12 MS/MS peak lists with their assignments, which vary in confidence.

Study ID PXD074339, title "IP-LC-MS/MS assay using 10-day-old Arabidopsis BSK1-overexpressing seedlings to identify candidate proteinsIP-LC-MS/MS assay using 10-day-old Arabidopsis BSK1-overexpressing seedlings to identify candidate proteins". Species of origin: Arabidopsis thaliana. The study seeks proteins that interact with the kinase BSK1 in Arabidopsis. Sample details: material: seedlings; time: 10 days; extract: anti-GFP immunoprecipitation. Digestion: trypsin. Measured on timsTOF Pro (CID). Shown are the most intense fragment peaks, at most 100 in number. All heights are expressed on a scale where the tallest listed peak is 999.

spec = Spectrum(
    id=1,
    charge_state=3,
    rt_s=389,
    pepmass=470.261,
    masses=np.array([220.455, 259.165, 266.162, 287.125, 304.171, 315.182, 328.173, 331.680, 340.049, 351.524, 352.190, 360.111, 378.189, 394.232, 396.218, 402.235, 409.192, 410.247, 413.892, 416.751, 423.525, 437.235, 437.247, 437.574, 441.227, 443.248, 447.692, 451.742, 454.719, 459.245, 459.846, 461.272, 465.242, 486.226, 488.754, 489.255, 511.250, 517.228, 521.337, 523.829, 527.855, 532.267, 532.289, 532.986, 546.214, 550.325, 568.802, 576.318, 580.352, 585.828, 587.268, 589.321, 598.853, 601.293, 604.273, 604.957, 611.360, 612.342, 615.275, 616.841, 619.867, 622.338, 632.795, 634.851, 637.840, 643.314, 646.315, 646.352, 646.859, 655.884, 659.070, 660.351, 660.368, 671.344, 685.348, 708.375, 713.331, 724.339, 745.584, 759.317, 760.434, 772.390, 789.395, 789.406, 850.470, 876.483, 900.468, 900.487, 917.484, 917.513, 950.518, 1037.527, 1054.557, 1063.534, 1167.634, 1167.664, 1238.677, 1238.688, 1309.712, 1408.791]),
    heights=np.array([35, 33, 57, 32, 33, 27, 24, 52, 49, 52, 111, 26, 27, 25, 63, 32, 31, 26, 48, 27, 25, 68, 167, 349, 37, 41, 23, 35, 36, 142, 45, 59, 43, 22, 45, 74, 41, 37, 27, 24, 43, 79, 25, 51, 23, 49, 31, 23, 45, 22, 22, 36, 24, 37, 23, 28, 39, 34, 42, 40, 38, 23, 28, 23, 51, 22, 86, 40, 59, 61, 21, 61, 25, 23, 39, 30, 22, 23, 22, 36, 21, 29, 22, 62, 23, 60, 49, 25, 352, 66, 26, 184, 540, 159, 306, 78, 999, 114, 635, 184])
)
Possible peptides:
#1 VAAIHKEAEERR | 99%
Modifications: none | Backbone bonds with an ion: 8 of 11 | Residues the ladder does not order: E9-R12
Assigned peaks:
y4	589.32
y5	660.35
y6	789.40
y7	917.48
y7^2+	459.25
y8	1054.56
y9	1167.63
y10	1238.68
y11	1309.71
y3-17	443.25
y5-17	643.31
y7-17	900.47
y8-17	1037.53
y11-18^2+	646.35
b8-17^2+	402.24
p	1408.79
HK internal	266.16
y11-18^2+ 13C	646.86

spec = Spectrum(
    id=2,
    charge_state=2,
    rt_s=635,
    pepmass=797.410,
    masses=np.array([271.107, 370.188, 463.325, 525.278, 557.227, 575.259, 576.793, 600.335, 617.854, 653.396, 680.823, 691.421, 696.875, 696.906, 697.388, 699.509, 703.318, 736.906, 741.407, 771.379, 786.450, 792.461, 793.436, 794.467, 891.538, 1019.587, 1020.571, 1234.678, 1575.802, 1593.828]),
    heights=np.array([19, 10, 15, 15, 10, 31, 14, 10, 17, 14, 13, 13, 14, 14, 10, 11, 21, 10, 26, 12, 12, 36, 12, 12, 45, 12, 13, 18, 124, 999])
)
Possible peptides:
#1 NSSASQQVTTEKVSK | 90%
Modifications: none | Backbone bonds with an ion: 4 of 14 | Residues the ladder does not order: N1-S2, S3-A4, S5-Q6, Q7-V8, T9-K15
Assigned peaks:
y7	792.46
y9	1019.59
y11	1234.68
y13^2+	696.88
b3-18	271.11
b6-18	557.23

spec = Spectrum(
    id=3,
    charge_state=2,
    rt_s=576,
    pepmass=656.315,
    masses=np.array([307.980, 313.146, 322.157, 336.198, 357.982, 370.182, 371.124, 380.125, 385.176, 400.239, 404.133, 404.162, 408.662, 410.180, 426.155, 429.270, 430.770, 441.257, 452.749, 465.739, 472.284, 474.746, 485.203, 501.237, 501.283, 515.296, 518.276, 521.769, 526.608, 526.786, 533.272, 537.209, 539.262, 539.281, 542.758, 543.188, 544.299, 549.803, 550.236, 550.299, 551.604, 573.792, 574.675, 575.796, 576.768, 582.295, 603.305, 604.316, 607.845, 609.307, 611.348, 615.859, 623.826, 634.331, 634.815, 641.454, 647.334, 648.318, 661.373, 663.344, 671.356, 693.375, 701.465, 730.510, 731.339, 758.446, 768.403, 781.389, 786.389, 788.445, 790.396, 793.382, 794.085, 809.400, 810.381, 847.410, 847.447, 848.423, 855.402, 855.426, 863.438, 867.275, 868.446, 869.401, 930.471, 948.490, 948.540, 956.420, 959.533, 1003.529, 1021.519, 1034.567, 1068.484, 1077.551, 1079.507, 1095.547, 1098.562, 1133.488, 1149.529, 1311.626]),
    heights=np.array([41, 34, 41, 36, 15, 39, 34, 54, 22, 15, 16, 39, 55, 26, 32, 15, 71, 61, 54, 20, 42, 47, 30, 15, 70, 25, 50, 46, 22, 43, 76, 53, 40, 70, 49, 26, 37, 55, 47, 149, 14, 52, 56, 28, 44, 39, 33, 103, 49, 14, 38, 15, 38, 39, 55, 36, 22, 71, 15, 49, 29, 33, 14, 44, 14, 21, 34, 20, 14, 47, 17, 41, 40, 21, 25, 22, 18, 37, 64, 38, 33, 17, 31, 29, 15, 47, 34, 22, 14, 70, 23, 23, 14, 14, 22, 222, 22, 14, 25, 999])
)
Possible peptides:
#1 SEFTGEKETQR | 90%
Modifications: none | Backbone bonds with an ion: 6 of 10 | Residues the ladder does not order: S1-E2, E8-R11
Assigned peaks:
y4	533.27
y5	661.37
y6	790.40
y7	847.45
y8	948.49
y8^2+	474.75
y9	1095.55
y8-18	930.47
y8-18^2+	465.74
y9-18	1077.55
y9-18^2+	539.26
p	1311.63

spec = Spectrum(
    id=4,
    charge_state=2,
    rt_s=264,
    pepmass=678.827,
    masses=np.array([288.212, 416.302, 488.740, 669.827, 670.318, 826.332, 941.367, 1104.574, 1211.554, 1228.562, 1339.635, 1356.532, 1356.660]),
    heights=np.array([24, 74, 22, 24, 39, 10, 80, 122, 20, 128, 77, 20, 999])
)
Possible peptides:
#1 HDC(cam)RQEDLRK | 90%
Modifications: carbamidomethylation on C3 | Backbone bonds with an ion: 3 of 9 | Residues the ladder does not order: H1-D2, C3-E6, L8-K10
Assigned peaks:
y3	416.30
y8	1104.57
b6	826.33
b7	941.37
p-18^2+	669.83
p-17^2+	670.32

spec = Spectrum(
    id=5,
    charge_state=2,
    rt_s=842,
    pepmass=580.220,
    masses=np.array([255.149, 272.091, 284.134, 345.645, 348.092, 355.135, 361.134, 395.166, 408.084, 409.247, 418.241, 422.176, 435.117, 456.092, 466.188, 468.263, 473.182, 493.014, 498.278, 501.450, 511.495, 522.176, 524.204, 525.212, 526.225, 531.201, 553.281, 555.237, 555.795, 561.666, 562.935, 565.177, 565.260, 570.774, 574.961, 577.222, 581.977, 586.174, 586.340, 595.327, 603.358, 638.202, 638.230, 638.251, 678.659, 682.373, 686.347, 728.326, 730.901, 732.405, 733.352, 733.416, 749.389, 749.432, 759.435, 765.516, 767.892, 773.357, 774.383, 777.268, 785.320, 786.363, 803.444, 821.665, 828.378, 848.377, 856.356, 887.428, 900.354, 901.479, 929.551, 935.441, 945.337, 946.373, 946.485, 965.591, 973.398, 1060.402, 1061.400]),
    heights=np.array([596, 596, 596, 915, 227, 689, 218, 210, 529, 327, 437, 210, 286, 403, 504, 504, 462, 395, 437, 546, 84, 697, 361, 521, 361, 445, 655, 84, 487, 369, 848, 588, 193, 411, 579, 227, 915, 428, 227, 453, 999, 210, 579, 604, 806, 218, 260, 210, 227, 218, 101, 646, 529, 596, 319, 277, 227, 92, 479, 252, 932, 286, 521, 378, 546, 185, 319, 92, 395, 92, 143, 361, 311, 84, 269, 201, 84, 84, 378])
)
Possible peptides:
#1 VDC(cam)FNC(cam)C(cam)GK | 90%
Modifications: carbamidomethylation on C3, carbamidomethylation on C6 and carbamidomethylation on C7 | Backbone bonds with an ion: 4 of 8 | Residues the ladder does not order: V1-D2, C6-K9
Assigned peaks:
y4	524.20
y5	638.23
y6	785.32
y7	945.34
y8-17^2+	522.18

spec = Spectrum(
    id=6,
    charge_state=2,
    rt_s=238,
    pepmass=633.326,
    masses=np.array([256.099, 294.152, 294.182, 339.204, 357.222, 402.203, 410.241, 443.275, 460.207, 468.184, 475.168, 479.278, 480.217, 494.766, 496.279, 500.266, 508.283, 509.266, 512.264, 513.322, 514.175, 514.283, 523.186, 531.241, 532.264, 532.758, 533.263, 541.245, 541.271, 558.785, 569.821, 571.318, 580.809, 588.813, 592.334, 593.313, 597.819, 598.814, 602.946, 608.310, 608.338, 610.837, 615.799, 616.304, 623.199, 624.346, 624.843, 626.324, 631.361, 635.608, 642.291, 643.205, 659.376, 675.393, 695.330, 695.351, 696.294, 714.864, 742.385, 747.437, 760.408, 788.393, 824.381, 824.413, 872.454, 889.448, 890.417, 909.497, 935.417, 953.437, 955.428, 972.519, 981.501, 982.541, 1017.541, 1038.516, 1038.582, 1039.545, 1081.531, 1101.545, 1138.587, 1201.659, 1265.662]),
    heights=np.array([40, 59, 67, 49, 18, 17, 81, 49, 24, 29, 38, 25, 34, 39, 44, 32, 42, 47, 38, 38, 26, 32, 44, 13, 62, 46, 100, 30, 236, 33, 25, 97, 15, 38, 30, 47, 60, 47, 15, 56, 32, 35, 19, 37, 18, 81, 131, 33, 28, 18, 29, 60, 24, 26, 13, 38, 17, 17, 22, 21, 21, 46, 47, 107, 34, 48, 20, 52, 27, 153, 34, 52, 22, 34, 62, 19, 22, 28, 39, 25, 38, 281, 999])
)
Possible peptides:
#1 AIKEESEGKM(ox)K | 99%
Modifications: oxidation on M10 | Backbone bonds with an ion: 8 of 10 | Residues the ladder does not order: G8-K9, M10-K11
Assigned peaks:
y2	294.15
y4	479.28
y5	608.31
y6	695.33
y7	824.38
y8	953.44
y9	1081.53
y9^2+	541.27
y10^2+	597.82
b5	571.32
b9	972.52
y8-18	935.42
y9-64^2+	509.27
y9-18^2+	532.26
y9-17^2+	532.76
y10-18^2+	588.81
b10-18	1101.55
p	1265.66

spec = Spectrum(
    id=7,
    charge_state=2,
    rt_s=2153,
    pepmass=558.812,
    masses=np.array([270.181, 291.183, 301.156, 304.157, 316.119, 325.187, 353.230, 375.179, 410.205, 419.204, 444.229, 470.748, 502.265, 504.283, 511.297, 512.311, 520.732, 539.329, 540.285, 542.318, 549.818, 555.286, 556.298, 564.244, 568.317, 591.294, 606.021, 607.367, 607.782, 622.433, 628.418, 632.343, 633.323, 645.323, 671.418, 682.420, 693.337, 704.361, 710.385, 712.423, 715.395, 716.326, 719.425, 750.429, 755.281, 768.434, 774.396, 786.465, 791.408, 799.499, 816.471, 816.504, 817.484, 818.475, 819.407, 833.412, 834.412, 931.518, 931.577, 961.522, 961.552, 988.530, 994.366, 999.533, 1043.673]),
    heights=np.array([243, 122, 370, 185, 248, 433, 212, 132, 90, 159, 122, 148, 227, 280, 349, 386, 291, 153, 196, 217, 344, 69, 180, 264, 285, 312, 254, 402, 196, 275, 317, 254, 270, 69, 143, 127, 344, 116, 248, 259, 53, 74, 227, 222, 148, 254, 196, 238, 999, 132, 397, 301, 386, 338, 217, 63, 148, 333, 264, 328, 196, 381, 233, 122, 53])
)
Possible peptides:
#1 KGDPIGNFLR | 90%
Modifications: none | Backbone bonds with an ion: 6 of 9 | Residues the ladder does not order: N7-R10
Assigned peaks:
y6	719.43
y7	816.47
y8	931.52
y9	988.53
b3	301.16
b5	511.30
b6	568.32
p-18^2+	549.82

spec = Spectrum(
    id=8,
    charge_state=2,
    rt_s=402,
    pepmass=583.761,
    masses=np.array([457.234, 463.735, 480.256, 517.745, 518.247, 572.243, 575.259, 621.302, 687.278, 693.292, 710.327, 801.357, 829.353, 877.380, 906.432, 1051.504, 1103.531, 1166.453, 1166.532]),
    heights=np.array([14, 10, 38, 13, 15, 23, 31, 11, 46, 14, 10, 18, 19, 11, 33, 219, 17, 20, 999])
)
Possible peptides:
#1 DQGRDDAAYR | 90%
Modifications: none | Backbone bonds with an ion: 3 of 9 | Residues the ladder does not order: Q2-D6, Y9-R10
Assigned peaks:
y9	1051.50
b6	687.28
b8	829.35
y6-17	693.29
y9-17^2+	517.75
a8	801.36
p-17^2+	575.26
p	1166.53
y9-17^2+ 13C	518.25

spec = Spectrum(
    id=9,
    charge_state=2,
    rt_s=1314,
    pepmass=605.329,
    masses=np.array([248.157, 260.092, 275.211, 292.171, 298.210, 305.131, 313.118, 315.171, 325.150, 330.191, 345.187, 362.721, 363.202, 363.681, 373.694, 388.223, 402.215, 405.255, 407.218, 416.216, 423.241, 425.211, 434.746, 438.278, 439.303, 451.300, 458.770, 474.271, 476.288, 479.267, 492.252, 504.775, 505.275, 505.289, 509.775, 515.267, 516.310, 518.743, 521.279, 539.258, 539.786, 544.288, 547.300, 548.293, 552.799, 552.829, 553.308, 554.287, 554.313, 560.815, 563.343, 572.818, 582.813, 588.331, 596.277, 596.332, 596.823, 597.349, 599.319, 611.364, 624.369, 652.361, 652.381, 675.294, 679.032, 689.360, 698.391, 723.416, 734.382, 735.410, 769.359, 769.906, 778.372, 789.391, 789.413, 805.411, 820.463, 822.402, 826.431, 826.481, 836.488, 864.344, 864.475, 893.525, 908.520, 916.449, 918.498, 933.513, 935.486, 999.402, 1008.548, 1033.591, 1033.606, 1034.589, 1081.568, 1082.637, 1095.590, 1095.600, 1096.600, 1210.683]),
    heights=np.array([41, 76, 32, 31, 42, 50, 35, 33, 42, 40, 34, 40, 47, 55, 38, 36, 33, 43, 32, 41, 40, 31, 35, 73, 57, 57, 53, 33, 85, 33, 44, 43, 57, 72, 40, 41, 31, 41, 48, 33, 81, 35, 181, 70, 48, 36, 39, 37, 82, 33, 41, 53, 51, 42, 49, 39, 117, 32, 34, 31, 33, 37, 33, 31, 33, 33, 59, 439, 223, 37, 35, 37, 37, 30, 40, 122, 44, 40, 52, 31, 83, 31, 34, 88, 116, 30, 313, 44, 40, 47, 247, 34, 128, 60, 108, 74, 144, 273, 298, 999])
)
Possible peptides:
#1 KYLAEESLTR | 90%
Modifications: none | Backbone bonds with an ion: 5 of 9 | Residues the ladder does not order: S7-R10
Assigned peaks:
y7	805.41
y8	918.50
y9	1081.57
b2	292.17
b3	405.26
b4	476.29
b6	734.38
b3-17	388.22
b9-17^2+	509.78
p-18^2+	596.33
p-17^2+	596.82

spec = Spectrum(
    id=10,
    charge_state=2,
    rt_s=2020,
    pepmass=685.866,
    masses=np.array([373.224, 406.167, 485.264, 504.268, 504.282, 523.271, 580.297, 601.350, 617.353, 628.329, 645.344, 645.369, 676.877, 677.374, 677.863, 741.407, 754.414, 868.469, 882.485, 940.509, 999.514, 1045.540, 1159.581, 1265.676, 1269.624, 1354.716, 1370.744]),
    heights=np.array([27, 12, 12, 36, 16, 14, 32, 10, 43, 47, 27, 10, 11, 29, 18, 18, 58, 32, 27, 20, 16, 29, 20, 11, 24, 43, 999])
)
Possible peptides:
#1 LNWAQLGAGERR | 60%
Assigned peaks:
y6	645.34
y7-17	741.41
y8-18	868.47
y9-17	940.51

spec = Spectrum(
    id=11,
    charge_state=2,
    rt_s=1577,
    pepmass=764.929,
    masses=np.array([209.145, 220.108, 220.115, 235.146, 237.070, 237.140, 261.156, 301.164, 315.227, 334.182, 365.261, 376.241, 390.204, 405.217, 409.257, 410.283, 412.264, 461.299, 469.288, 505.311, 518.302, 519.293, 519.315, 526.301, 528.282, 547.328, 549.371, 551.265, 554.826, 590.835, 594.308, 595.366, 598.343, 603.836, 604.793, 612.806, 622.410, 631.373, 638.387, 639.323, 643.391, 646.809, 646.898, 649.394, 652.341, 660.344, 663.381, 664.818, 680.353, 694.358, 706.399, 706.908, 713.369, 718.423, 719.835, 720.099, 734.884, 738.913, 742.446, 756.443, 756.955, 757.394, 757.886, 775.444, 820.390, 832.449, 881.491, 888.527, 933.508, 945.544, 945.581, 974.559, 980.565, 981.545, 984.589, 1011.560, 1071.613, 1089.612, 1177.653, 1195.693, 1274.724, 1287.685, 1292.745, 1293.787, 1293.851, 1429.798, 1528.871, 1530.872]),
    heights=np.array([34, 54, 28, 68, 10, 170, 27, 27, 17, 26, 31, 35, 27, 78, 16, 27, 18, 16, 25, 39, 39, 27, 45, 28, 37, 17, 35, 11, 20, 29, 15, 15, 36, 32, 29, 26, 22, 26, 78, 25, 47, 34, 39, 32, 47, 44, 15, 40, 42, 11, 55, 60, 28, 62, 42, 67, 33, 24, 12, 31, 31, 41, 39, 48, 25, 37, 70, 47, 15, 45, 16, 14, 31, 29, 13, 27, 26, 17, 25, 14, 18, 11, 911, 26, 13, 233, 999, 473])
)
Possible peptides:
#1 VHPSKVYSLIGSGGK | 99%
Modifications: none | Backbone bonds with an ion: 12 of 14 | Residues the ladder does not order: G11-S12, G14-K15
Assigned peaks:
y3	261.16
y5	405.22
y6	518.30
y7	631.37
y8	718.42
y9	881.49
y10	980.57
y11^2+	554.83
y12	1195.69
y12^2+	598.34
y13	1292.75
y14	1429.80
b2	237.14
b3	334.18
b9	1011.56
b13^2+	663.38
y12-18	1177.65
y13-18	1274.72
y14-18^2+	706.40
a2	209.15
p	1528.87

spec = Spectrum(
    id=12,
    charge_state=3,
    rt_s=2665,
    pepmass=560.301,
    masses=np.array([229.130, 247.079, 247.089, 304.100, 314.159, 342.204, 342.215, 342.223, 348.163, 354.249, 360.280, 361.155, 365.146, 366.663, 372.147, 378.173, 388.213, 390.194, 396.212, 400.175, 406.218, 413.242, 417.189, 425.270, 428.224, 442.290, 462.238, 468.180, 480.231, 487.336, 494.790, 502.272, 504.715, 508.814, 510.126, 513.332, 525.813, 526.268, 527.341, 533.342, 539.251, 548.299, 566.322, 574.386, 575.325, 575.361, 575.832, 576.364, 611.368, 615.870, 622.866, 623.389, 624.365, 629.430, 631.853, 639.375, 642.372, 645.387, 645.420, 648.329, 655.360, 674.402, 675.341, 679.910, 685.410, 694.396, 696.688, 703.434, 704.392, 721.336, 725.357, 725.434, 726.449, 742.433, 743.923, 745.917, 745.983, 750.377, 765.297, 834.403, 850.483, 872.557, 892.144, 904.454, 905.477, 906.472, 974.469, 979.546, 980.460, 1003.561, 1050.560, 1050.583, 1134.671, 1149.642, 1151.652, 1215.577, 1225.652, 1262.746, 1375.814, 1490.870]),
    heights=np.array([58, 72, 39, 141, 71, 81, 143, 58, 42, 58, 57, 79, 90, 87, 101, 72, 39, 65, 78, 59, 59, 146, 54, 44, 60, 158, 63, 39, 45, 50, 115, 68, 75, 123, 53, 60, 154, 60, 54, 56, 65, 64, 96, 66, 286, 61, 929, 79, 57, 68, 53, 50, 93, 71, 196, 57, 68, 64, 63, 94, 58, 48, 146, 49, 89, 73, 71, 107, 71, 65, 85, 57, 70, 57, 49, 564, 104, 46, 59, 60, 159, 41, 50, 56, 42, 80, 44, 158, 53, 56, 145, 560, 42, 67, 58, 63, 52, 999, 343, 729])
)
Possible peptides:
#1 GMDLLVAEFEKGNKK | 90%
Modifications: none | Backbone bonds with an ion: 7 of 14 | Residues the ladder does not order: G1-M2, F9-K15
Assigned peaks:
y7	850.48
y8	979.55
y9	1050.56
y10	1149.64
y10^2+	575.33
y11	1262.75
y11^2+	631.85
y12	1375.81
y13^2+	745.92
b3	304.10
b4	417.19
y6-18	685.41
y10-18^2+	566.32
y11-18^2+	622.87